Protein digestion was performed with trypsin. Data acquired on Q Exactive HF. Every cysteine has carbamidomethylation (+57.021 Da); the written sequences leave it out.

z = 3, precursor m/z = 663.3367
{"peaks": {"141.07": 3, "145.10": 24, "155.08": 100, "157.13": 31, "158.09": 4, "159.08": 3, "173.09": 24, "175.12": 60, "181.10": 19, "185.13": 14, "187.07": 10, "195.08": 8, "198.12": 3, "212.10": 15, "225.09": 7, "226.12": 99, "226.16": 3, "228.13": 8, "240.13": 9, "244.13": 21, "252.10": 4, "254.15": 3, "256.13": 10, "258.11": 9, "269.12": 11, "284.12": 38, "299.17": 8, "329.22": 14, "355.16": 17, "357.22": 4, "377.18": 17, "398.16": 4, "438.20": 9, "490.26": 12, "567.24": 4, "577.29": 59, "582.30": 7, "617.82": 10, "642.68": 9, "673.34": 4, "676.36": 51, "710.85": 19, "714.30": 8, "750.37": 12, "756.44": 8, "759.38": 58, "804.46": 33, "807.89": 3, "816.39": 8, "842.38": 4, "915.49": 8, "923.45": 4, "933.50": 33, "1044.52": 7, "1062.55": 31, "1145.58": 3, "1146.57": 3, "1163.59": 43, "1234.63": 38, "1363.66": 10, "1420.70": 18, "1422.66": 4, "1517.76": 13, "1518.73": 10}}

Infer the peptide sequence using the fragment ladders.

The precursor's neutral mass is 1986.988 Da, given m/z 663.3367 and charge 3+.

y series read C-terminus first; origin at water plus a proton (19.018):
y1 175.12: +156.10 = R
y3 377.18: +202.06 = a gap, perhaps A + M, or D + S
y4 490.26: +113.08 = L/I
y5 577.29: +87.03 = S
y6 676.36: +99.07 = V
y7 804.46: +128.10 = K
y8 933.50: +129.04 = E
y9 1062.55: +129.05 = E
y10 1163.59: +101.04 = T
y11 1234.63: +71.04 = A
y12 1363.66: +129.03 = E
y13 1420.70: +57.04 = G
y14 1517.76: +97.06 = P
Gap from the last y ion to MH+: 470.24 = unidentified residues

b ions: N-terminus first, starting mass one proton (1.007):
b2 173.09: +172.08 = a gap, perhaps A + T
b3 244.13: +71.04 = A
b4 357.22: +113.09 = L/I

From b 357.22, y 1517.76 and the neutral mass: 114.02 = N

Result: {172.08}ALNPGEATEEKVSL{202.06}R, incomplete where a mass is shown. L = Leu or Ile.

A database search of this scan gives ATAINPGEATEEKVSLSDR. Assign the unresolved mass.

AT weighs 172.085, for the gap of 172.08.
SD weighs 202.059, for the gap of 202.06.
Whole peptide: calculated 1986.986 Da, measured 1986.988.

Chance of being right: 99%
Fragment matches: b2-H2O (155.08) | b3-H2O (226.12) | y1 (175.12) | y5 (577.29) | y14(2+) (759.38) | y6 (676.36) | y10 (1163.59) | internal PGE (284.12) | y11 (1234.63) | y7 (804.46) | y8 (933.50) | y9 (1062.55) | internal AI-CO (157.13) | a2 (145.10) | b2 (173.09) | b3 (244.13) | y13(2+) (710.85) | y13 (1420.70) | y3 (377.18) | internal PGEA (355.16) | internal NP (212.10) | internal AI (185.13) | a4 (329.22) | y14 (1517.76) | y4 (490.26) | y14-H2O(2+) (750.37) | internal NPG (269.12) | internal GE (187.07) | y12 (1363.66) | y11(2+) (617.82) | internal GEA (258.11) | internal IN (228.13) | internal AIN (299.17) | y8-H2O (915.49) | y15(2+) (816.39) | y10(2+) (582.30) | y1-NH3 (158.09) | internal NPGE (398.16) | b4 (357.22) | internal GE-CO (159.08) | y10-NH3 (1146.57) | y15-NH3(2+) (807.89) | y10-H2O (1145.58)